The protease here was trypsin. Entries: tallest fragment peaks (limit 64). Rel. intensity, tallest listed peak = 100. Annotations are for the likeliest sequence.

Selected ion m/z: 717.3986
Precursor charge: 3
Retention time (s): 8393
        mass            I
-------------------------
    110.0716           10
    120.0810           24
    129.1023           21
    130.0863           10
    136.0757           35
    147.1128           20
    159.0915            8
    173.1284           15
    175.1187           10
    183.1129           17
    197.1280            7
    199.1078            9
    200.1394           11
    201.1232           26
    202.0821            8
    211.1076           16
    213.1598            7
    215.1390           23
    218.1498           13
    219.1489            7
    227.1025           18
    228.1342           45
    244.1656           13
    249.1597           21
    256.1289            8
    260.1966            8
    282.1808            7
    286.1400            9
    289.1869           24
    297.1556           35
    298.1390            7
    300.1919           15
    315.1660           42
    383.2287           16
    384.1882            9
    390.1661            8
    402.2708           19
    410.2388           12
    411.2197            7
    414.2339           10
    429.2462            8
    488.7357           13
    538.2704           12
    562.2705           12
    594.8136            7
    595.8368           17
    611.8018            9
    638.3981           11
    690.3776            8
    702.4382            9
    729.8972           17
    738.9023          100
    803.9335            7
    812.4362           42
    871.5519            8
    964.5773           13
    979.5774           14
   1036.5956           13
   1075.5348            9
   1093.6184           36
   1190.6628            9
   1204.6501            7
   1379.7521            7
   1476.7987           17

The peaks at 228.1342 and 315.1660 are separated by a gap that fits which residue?
gap=87.0318; residue=serine (S); residue mass=87.0320

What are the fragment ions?
147.1128  y1
218.1498  y2
289.1869  y3
402.2708  y4
638.3981  y6
979.5774  y9
1036.5956  y10
1093.6184  y11
1379.7521  y14
690.3776  y14^2
1476.7987  y15
738.9023  y15^2
812.4362  y16^2
228.1342  b2
315.1660  b3
129.1023  y1-H2O
130.0863  y1-NH3
201.1232  y2-NH3
1204.6501  y12-NH3
729.8972  y15-H2O^2
211.1076  b2-NH3
297.1556  b3-H2O
298.1390  b3-NH3
410.2388  b4-H2O
411.2197  b4-NH3
200.1394  a2
202.0821  int(NS)
213.1598  int(LV)
256.1289  int(PGT)
282.1808  int(SLV-H2O)
300.1919  int(SLV)
384.1882  int(PGTQ)
414.2339  int(NSLV)
110.0716  imm(H)
120.0810  imm(F)

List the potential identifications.
* LNSLVFPGTQGGPLMHVIAAK, 99%

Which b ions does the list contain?
b2 and b3.

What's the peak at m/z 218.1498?
Ion: y2. m/z: 218.1498. Corresponds to the last 2 residues (AK), charge 1+.